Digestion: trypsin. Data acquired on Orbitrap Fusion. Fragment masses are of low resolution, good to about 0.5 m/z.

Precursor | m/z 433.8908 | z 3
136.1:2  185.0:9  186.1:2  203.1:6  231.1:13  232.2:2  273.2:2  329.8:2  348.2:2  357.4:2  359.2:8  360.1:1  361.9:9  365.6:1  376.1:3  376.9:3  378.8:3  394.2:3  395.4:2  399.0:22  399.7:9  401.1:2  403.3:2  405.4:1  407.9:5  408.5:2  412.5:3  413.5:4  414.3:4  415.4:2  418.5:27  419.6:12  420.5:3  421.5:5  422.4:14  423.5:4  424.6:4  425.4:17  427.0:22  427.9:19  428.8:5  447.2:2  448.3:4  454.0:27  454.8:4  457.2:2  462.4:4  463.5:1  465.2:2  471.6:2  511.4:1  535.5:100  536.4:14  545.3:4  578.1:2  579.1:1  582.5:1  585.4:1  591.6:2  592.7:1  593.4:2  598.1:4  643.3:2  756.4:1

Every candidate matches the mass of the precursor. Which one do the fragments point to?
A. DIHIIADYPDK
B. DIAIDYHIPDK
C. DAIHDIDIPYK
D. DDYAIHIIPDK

Select D (DDYAIHIIPDK).

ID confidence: confident, 99%
Interpreted peaks:
359.2	y3
361.9	y6++
418.5	y7++
454.0	y8++
535.5	y9++
231.1	b2
394.2	b3
465.2	b4
376.1	b3-H2O
447.2	b4-H2O
203.1	a2
360.1	y3 13C